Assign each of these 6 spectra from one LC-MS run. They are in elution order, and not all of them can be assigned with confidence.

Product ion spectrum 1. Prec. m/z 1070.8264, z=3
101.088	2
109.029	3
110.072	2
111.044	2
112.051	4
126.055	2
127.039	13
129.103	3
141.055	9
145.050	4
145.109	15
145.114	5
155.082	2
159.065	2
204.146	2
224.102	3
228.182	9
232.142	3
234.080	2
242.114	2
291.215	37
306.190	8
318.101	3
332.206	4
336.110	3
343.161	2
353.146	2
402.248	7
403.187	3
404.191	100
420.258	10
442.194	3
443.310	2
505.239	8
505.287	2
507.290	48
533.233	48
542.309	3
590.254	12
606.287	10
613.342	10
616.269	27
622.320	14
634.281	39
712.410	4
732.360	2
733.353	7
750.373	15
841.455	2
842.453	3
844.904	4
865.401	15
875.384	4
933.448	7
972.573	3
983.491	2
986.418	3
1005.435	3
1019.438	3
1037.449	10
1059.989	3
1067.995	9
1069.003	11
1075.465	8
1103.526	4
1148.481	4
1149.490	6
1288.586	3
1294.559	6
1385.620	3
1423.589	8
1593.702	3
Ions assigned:
| m/z | ion |
|---|---|
| 145.109 | intact tag |
| 155.082 | int. PG |
| 204.146 | a(1) |
| 224.102 | int. PGS-H2O |
| 232.142 | b(1) |
| 242.114 | int. PGS |
| 291.215 | y(1) |
| 343.161 | int. TPGS |
| 402.248 | y(2)-H2O |
| 404.191 | b(3) |
| 420.258 | y(2) |
| 442.194 | int. PGSEA |
| 443.310 | int. K[iTRAQ4plex]AV |
| 505.239 | a(4) |
| 507.290 | y(3) |
| 533.233 | b(4) |
| 542.309 | int. PGDK[iTRAQ4plex] |
| 606.287 | a(5) |
| 613.342 | int. PGDK[iTRAQ4plex]A |
| 616.269 | b(5)-H2O |
| 622.320 | y(4) |
| 634.281 | b(5) |
| 712.410 | int. PGDK[iTRAQ4plex]AV |
| 732.360 | y(5)-H2O |
| 733.353 | y(5)-NH3 |
| 750.373 | y(5) |
| 865.401 | y(6) |
| 875.384 | b(8) |
| 933.448 | y(14)++ |
| 986.418 | b(9)-H2O |
| 1019.438 | y(8)-H2O |
| 1037.449 | y(8) |
| 1067.995 | y(17)++ |
| 1075.465 | b(10) |
| 1103.526 | y(18)++ |
| 1148.481 | y(9)-NH3 |
| 1149.490 | y(9)-NH3 iso1 |
| 1288.586 | y(22)++ |
| 1294.559 | y(10) |
| 1423.589 | y(11) |
| 1593.702 | y(13) |
Peptide matches:
* [iTRAQ4plex]-SGDETPGSEAPGDK[iTRAQ4plex]AVEEQGDDQDSEK[iTRAQ4plex] at M+1 (confidence 0.99)
Modified residues: an iTRAQ 4-plex tag on the N-terminus, an iTRAQ 4-plex tag on K14 and an iTRAQ 4-plex tag on K27
Protein's organism: Mus musculus

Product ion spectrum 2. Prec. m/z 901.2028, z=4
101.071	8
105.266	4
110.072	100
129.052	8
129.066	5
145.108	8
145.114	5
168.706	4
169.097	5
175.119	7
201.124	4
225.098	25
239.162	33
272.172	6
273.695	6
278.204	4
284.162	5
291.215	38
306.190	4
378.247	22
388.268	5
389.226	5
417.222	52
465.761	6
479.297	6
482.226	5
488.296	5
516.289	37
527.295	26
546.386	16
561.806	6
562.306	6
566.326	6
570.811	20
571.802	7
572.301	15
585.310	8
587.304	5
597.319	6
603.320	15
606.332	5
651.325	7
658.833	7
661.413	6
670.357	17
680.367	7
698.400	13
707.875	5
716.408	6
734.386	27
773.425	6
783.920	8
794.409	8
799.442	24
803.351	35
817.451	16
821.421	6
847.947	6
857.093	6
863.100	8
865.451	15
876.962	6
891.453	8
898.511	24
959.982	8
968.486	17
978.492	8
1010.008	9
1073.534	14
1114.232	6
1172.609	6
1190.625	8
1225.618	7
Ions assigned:
| m/z | ion |
|---|---|
| 101.071 | Imm-Q |
| 110.072 | Imm-H |
| 145.108 | intact tag |
| 169.097 | int. AP |
| 201.124 | int. SL |
| 225.098 | int. HS |
| 291.215 | y(1) |
| 378.247 | y(2) |
| 389.226 | a(3) |
| 417.222 | b(3) |
| 479.297 | y(3) |
| 488.296 | a(4) |
| 516.289 | b(4) |
| 527.295 | b(9)++ |
| 561.806 | b(10)-H2O++ |
| 562.306 | b(10)-H2O++ iso1 |
| 566.326 | y(4) |
| 570.811 | b(10)++ |
| 585.310 | b(5)-H2O |
| 597.319 | b(11)-H2O++ |
| 603.320 | b(5) |
| 606.332 | b(11)++ |
| 670.357 | b(12)++ |
| 680.367 | y(5) |
| 698.400 | b(6)-H2O |
| 707.875 | y(12)-H3PO4++ |
| 716.408 | b(6) |
| 734.386 | b(13)++ |
| 783.920 | b(14)++ |
| 794.409 | y(6) |
| 799.442 | b(7)-H2O |
| 817.451 | b(7) |
| 865.451 | y(7) |
| 898.511 | b(8)-H2O |
| 968.486 | y(17)-H3PO4++ |
| 1172.609 | y(10)-NH3 |
Peptide matches:
* [iTRAQ4plex]-SGQVSLTVHSAQQVHSAPERS[Phospho]PVQANNSTSK[iTRAQ4plex] at M+2 (confidence 0.80)
* [iTRAQ4plex]-SGQVSLTVHSAQQVHS[Phospho]APERSPVQANNSTSK[iTRAQ4plex] at M+2 (confidence 0.15)
Localization is not certain.

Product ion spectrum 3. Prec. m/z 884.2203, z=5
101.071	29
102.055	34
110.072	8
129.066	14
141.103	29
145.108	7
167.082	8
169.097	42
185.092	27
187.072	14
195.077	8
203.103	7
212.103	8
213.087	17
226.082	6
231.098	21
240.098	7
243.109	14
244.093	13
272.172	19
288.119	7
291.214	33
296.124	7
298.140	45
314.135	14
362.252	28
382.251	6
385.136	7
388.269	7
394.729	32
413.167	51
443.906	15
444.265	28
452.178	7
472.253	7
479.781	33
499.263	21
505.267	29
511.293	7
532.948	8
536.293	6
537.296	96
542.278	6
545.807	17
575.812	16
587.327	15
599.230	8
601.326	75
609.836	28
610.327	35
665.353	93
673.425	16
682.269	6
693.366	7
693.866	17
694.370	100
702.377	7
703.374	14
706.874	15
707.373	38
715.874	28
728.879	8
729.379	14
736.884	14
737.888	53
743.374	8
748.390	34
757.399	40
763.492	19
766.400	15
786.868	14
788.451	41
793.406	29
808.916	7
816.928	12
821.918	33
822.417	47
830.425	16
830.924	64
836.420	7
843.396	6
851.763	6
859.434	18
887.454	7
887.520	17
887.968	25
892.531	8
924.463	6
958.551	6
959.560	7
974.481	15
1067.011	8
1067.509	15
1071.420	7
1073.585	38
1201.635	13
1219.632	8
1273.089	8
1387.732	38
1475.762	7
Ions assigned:
| m/z | ion |
|---|---|
| 101.071 | Imm-Q |
| 102.055 | Imm-E |
| 141.103 | int. PA-CO |
| 145.108 | intact tag |
| 167.082 | int. SP-H2O |
| 169.097 | int. PA |
| 185.092 | int. SP |
| 187.072 | int. AD |
| 203.103 | int. TT |
| 213.087 | int. TE-H2O |
| 231.098 | int. TE |
| 243.109 | int. NQ |
| 244.093 | int. DQ |
| 288.119 | int. GET |
| 291.214 | y(1) |
| 298.140 | int. PAE |
| 362.252 | y(2) |
| 382.251 | y(4)++ |
| 394.729 | b(5)++ |
| 444.265 | b(6)++ |
| 479.781 | b(7)++ |
| 511.293 | y(6)++ |
| 537.296 | b(8)++ |
| 575.812 | y(7)++ |
| 587.327 | int. K[iTRAQ4plex]QAD |
| 601.326 | b(9)++ |
| 610.327 | y(8)-H3PO4++ |
| 665.353 | b(10)++ |
| 673.425 | b(4) |
| 694.370 | y(10)-H3PO4++ |
| 706.874 | b(11)-H2O++ |
| 707.373 | b(11)-NH3++ |
| 715.874 | b(11)++ |
| 737.888 | y(11)-H3PO4++ |
| 757.399 | b(12)-H2O++ |
| 763.492 | y(4) |
| 766.400 | b(12)++ |
| 786.868 | y(11)++ |
| 788.451 | b(5) |
| 821.918 | b(13)-H2O++ |
| 822.417 | b(13)-NH3++ |
| 830.924 | b(13)++ |
| 887.454 | b(14)++ |
| 887.520 | b(6) |
| 892.531 | y(5) |
| 958.551 | b(7) |
| 959.560 | b(7) iso1 |
| 1067.011 | y(17)-H3PO4++ |
| 1067.509 | y(17)-H3PO4++ iso1 |
| 1073.585 | b(8) |
| 1201.635 | b(9) |
| 1219.632 | y(8)-H3PO4 |
| 1387.732 | y(10)-H3PO4 |
Peptide matches:
* [iTRAQ4plex]-GK[iTRAQ4plex]QADVADQQTTELPAENGETENQSPAS[Phospho]EEEK[iTRAQ4plex]EAK[iTRAQ4plex] at M+2 (confidence 0.60)
* [iTRAQ4plex]-GK[iTRAQ4plex]QADVADQQTTELPAEN[Deamidated]GETENQS[Phospho]PASEEEK[iTRAQ4plex]EAK[iTRAQ4plex] at M+1 (confidence 0.20)
* [iTRAQ4plex]-GK[iTRAQ4plex]QADVADQQTTELPAENGETEN[Deamidated]QS[Phospho]PASEEEK[iTRAQ4plex]EAK[iTRAQ4plex] at M+1 (confidence 0.10)
* [iTRAQ4plex]-GK[iTRAQ4plex]QADVADQQTTELPAENGETENQ[Deamidated]S[Phospho]PASEEEK[iTRAQ4plex]EAK[iTRAQ4plex] at M+1 (confidence 0.05)
Protein's organism: Mus musculus

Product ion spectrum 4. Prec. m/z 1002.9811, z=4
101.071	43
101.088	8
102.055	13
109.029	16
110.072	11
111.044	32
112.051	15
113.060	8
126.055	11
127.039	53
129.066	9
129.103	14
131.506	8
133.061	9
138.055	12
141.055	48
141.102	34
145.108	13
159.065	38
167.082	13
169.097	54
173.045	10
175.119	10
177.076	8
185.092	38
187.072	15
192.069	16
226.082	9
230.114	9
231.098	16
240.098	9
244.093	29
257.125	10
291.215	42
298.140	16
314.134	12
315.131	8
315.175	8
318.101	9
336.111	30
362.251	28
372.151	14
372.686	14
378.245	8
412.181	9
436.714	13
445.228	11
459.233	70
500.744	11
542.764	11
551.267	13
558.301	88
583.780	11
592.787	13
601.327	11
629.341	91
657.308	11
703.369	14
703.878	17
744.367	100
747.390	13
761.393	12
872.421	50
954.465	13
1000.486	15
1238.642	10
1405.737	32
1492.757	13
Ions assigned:
| m/z | ion |
|---|---|
| 101.071 | Imm-Q |
| 102.055 | Imm-E |
| 145.108 | intact tag |
| 291.215 | y(1) |
| 298.140 | int. PAE |
| 315.131 | int. ADQ |
| 362.251 | y(2) |
| 372.151 | int. DQQ |
| 445.228 | int. TTEL |
| 459.233 | b(3) |
| 558.301 | b(4) |
| 629.341 | b(5) |
| 703.369 | y(10)++ |
| 744.367 | b(6) |
| 872.421 | b(7) |
| 1000.486 | b(8) |
| 1405.737 | y(10) |
| 1492.757 | y(11) |
Peptide matches:
* [iTRAQ4plex]-QADVADQQTTELPAEN[Deamidated]GETENQSPASEEEK[iTRAQ4plex]EAK[iTRAQ4plex] at M+2 (confidence 0.50)
* [iTRAQ4plex]-QADVADQQTTELPAENGETENQSPASEEEK[iTRAQ4plex]EAK[iTRAQ4plex] at M+3 (confidence 0.30)
* [iTRAQ4plex]-QADVADQQTTELPAENGETEN[Deamidated]QSPASEEEK[iTRAQ4plex]EAK[iTRAQ4plex] at M+2 (confidence 0.05)
Deamidation and a 13C precursor both add about 1 Da.
Protein's organism: Mus musculus

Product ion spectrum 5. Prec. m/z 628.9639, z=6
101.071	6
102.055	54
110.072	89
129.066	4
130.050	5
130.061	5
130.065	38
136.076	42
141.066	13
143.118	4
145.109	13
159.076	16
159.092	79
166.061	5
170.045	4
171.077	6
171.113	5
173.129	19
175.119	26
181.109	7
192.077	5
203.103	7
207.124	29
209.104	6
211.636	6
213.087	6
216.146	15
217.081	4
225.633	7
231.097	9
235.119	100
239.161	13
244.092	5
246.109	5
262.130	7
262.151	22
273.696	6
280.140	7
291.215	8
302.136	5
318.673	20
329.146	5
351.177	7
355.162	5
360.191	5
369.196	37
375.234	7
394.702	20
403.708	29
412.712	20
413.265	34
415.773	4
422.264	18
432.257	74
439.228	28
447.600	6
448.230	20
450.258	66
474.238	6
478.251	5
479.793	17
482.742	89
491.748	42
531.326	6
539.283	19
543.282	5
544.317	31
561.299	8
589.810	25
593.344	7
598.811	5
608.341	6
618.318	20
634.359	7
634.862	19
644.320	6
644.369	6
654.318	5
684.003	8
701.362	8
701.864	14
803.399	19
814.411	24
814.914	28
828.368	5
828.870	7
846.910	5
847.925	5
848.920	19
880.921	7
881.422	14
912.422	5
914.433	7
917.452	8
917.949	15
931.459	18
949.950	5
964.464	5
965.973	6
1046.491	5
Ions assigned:
| m/z | ion |
|---|---|
| 101.071 | Imm-Q |
| 102.055 | Imm-E |
| 110.072 | Imm-H |
| 129.066 | int. GA |
| 141.066 | int. SA-H2O |
| 143.118 | int. GL-CO |
| 145.109 | intact tag |
| 159.076 | int. SA |
| 159.092 | Imm-W |
| 171.113 | int. GL |
| 175.119 | y(1) |
| 181.109 | int. AH-CO |
| 203.103 | int. TE-CO |
| 207.124 | int. PH-CO |
| 209.104 | int. AH |
| 213.087 | int. TE-H2O |
| 216.146 | b(1) |
| 225.633 | b(3)++ |
| 231.097 | int. TE |
| 235.119 | int. PH |
| 244.092 | int. DQ |
| 262.151 | y(2) |
| 280.140 | int. AAH |
| 302.136 | int. TEA |
| 318.673 | b(4)++ |
| 351.177 | int. AAAH |
| 360.191 | b(5)-H2O++ |
| 369.196 | b(5)++ |
| 375.234 | y(3) |
| 403.708 | b(6)-H2O++ |
| 412.712 | b(6)++ |
| 422.264 | a(3) |
| 432.257 | y(4) |
| 439.228 | b(7)-H2O++ |
| 448.230 | b(7)++ |
| 450.258 | b(3) |
| 482.742 | b(8)-H3PO4++ |
| 539.283 | b(9)-H3PO4++ |
| 561.299 | y(5) |
| 589.810 | b(10)-H3PO4++ |
| 618.318 | y(6) |
| 803.399 | y(9) |
| 880.921 | y(16)-H2O++ |
| 881.422 | y(16)-H2O++ iso1 |
| 914.433 | y(10)-NH3 |
| 931.459 | y(10) |
| 949.950 | y(17)-NH3++ |
| 1046.491 | y(11) |
Peptide matches:
* [iTRAQ4plex]-APHWTSAS[Phospho]LTEAAAHPHSPEM[Oxidation]K[iTRAQ4plex]DQGGAGEGLSR at M+1 (confidence 0.40)
* [iTRAQ4plex]-APHWT[Phospho]SASLTEAAAHPHSPEM[Oxidation]K[iTRAQ4plex]DQGGAGEGLSR at M+1 (confidence 0.30)
* [iTRAQ4plex]-APHWTS[Phospho]ASLTEAAAHPHSPEM[Oxidation]K[iTRAQ4plex]DQGGAGEGLSR at M+1 (confidence 0.20)
* [iTRAQ4plex]-APHWTSASLTEAAAHPHS[Phospho]PEM[Oxidation]K[iTRAQ4plex]DQGGAGEGLSR at M+1 (confidence 0.10)
Localization is not certain.
Protein's organism: Mus musculus

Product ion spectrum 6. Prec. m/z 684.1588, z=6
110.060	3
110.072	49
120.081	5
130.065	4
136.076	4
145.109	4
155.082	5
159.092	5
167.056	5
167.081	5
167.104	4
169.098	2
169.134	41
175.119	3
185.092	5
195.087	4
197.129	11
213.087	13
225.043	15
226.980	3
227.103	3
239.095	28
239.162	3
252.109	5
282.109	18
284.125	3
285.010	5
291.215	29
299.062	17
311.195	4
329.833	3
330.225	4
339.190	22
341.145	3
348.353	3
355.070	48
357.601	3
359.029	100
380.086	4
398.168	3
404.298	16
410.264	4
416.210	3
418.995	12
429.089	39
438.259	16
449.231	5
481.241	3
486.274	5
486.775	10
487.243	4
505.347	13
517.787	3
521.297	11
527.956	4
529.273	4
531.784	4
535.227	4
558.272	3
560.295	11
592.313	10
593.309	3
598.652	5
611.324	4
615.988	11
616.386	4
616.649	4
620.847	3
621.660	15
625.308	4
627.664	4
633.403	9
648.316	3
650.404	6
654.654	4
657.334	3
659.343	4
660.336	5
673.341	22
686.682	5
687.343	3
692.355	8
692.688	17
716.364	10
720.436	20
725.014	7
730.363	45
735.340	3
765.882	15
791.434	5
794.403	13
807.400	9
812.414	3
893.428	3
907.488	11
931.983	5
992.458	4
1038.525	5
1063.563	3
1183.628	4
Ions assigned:
| m/z | ion |
|---|---|
| 110.072 | Imm-H |
| 145.109 | intact tag |
| 159.092 | Imm-W |
| 284.125 | int. GPE |
| 291.215 | y(1) |
| 311.195 | a(2) |
| 339.190 | b(2) |
| 341.145 | int. PEN |
| 380.086 | int. S[Phospho]PD |
| 398.168 | int. GPEN |
| 404.298 | y(2) |
| 410.264 | a(3) |
| 438.259 | b(3) |
| 449.231 | b(11)+++ |
| 486.274 | y(7)++ |
| 486.775 | y(7)++ iso1 |
| 487.243 | b(12)+++ |
| 505.347 | y(3) |
| 521.297 | b(4)-H2O |
| 531.784 | b(8)++ |
| 560.295 | b(9)++ |
| 592.313 | y(9)++ |
| 633.403 | y(4) |
| 673.341 | b(11)++ |
| 720.436 | y(5) |
| 730.363 | b(12)++ |
| 765.882 | b(13)++ |
| 791.434 | y(12)-H3PO4++ |
| 794.403 | b(6)-H2O |
| 807.400 | b(14)-H3PO4++ |
| 812.414 | b(6) |
| 907.488 | b(7)-H2O |
| 1183.628 | y(9) |
Peptide matches:
* [iTRAQ4plex]-GHVTWSLHGPENAT[Phospho]PVPDSPDGK[iTRAQ4plex]S[Phospho]PDNHSQTLK[iTRAQ4plex] at M+2 (confidence 0.70)
* [iTRAQ4plex]-GHVTWSLHGPENAT[Phospho]PVPDS[Phospho]PDGK[iTRAQ4plex]SPDNHSQTLK[iTRAQ4plex] at M+2 (confidence 0.20)
* [iTRAQ4plex]-GHVTWSLHGPENATPVPDS[Phospho]PDGK[iTRAQ4plex]S[Phospho]PDNHSQTLK[iTRAQ4plex] at M+2 (confidence 0.10)
Localization is not certain.
Protein's organism: Mus musculus

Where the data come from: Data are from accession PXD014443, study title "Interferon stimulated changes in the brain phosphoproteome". Sample organism: Mus musculus. The study asks how type I interferon (IFN-α) changes protein phosphorylation in the brain. Primary mouse microglia and astrocytes were treated with IFN-α for 0, 5, 15 and 30 min, and cerebella of transgenic GIFN39 mice with brain-targeted IFN-α production were compared with wild-type mice. Conditions were multiplexed with isobaric labels, and peptides were split into phospho-enriched and non-phosphorylated populations with HILIC fractionation. Urea/thiourea lysis, reduction/alkylation, trypsin digestion, 4-plex iTRAQ labelling, phosphopeptide enrichment into single, multi and non-phosphorylated pools, offline HILIC fractionation (10 fractions), DDA on Q Exactive Plus. Sample details: material: primary astrocytes; extract: singly phosphorylated peptides; fraction: 2. Digested with trypsin.